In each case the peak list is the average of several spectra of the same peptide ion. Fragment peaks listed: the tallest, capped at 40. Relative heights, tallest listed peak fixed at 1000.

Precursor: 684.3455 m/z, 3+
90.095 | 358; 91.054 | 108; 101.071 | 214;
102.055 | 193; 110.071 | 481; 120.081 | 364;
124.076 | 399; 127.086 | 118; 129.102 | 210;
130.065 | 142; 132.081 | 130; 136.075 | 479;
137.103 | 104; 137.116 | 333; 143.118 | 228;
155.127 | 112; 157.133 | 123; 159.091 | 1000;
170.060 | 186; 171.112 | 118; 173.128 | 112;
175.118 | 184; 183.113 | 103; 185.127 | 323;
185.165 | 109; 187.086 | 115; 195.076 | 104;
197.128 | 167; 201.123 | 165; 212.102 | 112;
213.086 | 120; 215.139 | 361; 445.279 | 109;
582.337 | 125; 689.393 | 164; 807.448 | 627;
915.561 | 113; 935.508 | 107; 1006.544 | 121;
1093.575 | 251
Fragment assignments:
185.127: y1
445.279: y3
582.337: y4
807.448: y6
935.508: y7
1006.544: y8
1093.575: y9
102.055: a1
215.139: a2
143.118: internal GI-CO
171.112: internal GI
173.128: internal IS-CO
183.113: internal IS-H2O
201.123: internal IS
101.071: Imm-Q
110.071: Imm-H
120.081: Imm-F
159.091: Imm-W
Sequence: ELWEETGISAQPQHFIR[Label:13C(6)15N(4)]
Conf.: 90%
Competing matches: none found
Theoretical neutral mass: 2050.0148 Da; Order not shown by the fragments: E1-I8, P12-Q13, F15-I16

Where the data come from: Sample: Escherichia coli. Fragmentation: HCD.